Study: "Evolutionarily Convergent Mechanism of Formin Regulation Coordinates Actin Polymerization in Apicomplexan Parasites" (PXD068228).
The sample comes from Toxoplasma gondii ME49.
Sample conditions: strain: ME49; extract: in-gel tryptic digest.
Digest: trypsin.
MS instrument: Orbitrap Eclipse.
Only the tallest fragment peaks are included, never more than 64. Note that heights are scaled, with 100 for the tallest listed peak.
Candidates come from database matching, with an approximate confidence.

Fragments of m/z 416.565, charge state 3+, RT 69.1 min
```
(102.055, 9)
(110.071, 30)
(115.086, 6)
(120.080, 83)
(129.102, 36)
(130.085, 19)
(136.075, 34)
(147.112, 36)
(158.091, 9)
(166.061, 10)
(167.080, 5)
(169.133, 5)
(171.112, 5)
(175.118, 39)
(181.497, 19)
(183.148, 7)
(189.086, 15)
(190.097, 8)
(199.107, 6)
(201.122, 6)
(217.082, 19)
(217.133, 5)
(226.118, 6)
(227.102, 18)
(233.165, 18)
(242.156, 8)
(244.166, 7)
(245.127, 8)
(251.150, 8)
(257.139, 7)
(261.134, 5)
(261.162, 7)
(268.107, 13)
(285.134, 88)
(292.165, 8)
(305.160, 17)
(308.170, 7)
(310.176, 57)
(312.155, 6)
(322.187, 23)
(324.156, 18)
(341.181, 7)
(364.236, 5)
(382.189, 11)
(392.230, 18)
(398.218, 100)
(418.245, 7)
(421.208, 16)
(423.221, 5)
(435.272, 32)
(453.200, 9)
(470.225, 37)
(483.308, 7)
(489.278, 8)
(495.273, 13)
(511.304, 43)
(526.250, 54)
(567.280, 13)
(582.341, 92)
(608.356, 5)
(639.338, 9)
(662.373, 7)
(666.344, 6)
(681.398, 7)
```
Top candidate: DKPEPVFLFR [confident, 99%]
PTMs: none | Calculated monoisotopic mass: 1246.6710 Da | Explained intensity: 35% | Bond coverage: 7 of 9 | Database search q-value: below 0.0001 | Organism: Toxoplasma gondii
Peak labels:
m/z 102.055: imm. E
m/z 120.080: imm. F
m/z 158.091: y1-NH3+
m/z 175.118: y1+
m/z 226.118: b2-H2O+
m/z 227.102: b2-NH3+
m/z 305.160: y2-NH3+
m/z 322.187: y2+
m/z 324.156: b3-NH3+
m/z 341.181: b3+
m/z 418.245: y3-NH3+
m/z 423.221: int. PEPV
m/z 435.272: y3+
m/z 453.200: b4-NH3+
m/z 470.225: b4+
m/z 567.280: b5+
m/z 582.341: y4+
m/z 666.344: b6+
m/z 681.398: y5+
Likely also present: FHILPLSEYK/3 at m/z 416.23, with y1+ 147.112, b2+ 285.134, y2+ 310.176, b3+ 398.218, b4+ 511.304, y4+ 526.250, b5+ 608.356, y5+ 639.338